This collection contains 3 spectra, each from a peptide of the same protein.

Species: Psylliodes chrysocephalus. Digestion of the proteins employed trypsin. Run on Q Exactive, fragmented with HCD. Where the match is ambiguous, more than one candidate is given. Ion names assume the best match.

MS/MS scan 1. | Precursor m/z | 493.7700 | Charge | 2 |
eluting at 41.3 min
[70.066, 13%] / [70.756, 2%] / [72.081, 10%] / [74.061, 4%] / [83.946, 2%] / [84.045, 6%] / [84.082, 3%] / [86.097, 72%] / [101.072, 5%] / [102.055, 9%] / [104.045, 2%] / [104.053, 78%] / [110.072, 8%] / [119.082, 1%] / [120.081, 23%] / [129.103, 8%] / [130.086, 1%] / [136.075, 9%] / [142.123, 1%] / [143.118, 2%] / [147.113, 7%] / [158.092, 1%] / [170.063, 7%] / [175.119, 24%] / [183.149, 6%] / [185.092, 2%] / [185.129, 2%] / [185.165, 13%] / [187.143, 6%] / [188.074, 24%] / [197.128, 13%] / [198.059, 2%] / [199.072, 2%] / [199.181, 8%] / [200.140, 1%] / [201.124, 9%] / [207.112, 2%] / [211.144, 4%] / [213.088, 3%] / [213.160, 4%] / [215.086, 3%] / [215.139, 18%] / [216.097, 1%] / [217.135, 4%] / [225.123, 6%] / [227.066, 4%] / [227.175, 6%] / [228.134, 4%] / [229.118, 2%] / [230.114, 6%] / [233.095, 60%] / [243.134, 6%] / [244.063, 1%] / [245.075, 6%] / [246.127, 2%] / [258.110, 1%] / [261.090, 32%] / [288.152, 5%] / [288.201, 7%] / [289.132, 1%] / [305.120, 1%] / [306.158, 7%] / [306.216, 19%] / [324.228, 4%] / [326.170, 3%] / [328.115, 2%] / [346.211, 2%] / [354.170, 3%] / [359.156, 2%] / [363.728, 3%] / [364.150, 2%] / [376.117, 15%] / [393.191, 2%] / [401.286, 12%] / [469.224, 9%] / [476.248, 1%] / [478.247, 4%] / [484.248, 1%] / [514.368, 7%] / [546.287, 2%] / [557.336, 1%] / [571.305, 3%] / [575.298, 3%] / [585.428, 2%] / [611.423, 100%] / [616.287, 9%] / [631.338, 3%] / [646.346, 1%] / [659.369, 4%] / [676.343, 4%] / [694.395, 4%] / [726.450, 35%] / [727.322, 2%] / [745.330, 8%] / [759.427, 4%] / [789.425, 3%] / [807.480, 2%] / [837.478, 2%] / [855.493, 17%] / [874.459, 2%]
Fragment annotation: 175.119 y1 +R; 288.201 y2 +L; 401.286 y3 +L; 514.368 y4 +I; 611.423 y5 +P; 306.216 y5++; 726.450 y6 +D; 363.728 y6++; 855.493 y7 +E; 261.090 b2 +ME; 376.117 b3 +D; 158.092 y1-NH3; 837.478 y7-H2O; 233.095 a2; 183.149 internal PI-CO; 185.092 internal DP-CO; 199.181 internal IL-CO; 211.144 internal PI; 213.088 internal DP; 227.066 internal ED-H2O; 227.175 internal IL; 245.075 internal ED; 324.228 internal PIL; 326.170 internal DPI; 70.066 imm(P); 84.045 imm(E-H2O); 86.097 imm(L/I); 102.055 imm(E); 104.053 imm(M)
Peptide matches:
  MEDPILLR (0.99)

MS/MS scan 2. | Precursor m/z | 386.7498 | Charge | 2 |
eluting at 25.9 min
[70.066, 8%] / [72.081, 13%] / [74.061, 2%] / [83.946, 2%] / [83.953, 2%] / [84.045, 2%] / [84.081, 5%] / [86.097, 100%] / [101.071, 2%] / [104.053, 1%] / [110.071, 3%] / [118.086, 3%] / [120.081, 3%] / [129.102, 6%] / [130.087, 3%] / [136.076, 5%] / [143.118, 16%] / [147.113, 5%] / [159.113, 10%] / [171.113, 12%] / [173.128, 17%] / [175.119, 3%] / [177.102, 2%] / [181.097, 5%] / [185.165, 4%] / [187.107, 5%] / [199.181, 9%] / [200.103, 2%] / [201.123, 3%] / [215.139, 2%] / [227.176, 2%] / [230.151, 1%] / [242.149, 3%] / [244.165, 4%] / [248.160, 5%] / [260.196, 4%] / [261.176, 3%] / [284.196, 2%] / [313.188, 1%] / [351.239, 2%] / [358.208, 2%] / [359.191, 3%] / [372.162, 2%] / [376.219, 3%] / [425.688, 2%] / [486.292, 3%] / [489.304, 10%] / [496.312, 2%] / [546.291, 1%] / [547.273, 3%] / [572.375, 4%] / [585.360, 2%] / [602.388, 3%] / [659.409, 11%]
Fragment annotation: 147.113 y1 +K; 248.160 y2 +T; 376.219 y3 +Q; 489.304 y4 +L; 602.388 y5 +I; 659.409 y6 +G; 171.113 b2 +LG; 284.196 b3 +I; 129.102 y1-H2O; 130.087 y1-NH3; 230.151 y2-H2O; 358.208 y3-H2O; 359.191 y3-NH3; 585.360 y5-NH3; 143.118 a2; 199.181 internal IL-CO; 227.176 internal IL; 242.149 internal LQ; 74.061 imm(T); 84.045 imm(Q-NH3); 84.081 imm(K-NH3); 86.097 imm(L/I); 101.071 imm(Q)
Peptide matches:
  LGILQTK (0.99)

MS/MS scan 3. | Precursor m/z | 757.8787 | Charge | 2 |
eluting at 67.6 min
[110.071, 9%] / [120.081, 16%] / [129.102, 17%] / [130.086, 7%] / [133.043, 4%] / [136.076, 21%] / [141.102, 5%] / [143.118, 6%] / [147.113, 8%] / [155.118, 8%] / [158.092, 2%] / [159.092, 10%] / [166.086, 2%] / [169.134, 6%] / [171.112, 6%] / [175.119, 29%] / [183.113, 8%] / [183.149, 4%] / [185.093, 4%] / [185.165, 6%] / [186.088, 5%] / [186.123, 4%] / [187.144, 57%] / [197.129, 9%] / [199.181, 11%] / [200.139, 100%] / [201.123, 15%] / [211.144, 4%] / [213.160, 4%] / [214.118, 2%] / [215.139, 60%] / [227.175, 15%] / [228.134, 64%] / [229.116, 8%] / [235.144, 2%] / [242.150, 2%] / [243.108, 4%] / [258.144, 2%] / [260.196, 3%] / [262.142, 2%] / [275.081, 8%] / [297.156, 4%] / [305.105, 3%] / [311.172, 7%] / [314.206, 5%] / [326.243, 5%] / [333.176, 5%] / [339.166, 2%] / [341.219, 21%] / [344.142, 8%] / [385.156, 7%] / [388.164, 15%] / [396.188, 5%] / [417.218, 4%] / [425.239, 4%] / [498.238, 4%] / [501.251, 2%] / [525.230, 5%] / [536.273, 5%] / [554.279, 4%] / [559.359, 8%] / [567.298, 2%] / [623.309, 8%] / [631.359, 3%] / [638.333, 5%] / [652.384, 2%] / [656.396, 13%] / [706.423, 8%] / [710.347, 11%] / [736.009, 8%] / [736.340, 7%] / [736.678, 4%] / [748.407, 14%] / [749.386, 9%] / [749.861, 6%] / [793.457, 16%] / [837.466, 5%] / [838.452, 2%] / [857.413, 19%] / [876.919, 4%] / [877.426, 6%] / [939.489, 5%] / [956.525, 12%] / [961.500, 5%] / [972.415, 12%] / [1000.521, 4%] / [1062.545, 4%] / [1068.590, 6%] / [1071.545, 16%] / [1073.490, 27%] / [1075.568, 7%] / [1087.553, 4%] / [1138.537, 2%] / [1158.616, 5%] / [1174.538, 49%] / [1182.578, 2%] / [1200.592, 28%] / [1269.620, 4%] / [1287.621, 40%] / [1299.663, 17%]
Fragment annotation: 175.119 y1 +R; 623.309 y5; 710.347 y6 +S; 857.413 y7 +F; 1073.490 y9 +TD; 1174.538 y10 +T; 1287.621 y11 +L; 228.134 b2 +NI; 341.219 b3 +L; 158.092 y1-NH3; 1269.620 y11-H2O; 425.239 b4-NH3; 200.139 a2; 120.081 imm(F)
Peptide matches:
  NILTTDFSSFVDR (0.99)

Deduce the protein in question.
Cytochrome P450 (PSYICH_LOCUS15436, A0A9P0DF42).

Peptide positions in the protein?
NILTTDFSSFVDR (99-111), LGILQTK (447-453), MEDPILLR (486-493).

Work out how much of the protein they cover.
Residues covered: 28; residues in the protein: 498; coverage: 6%.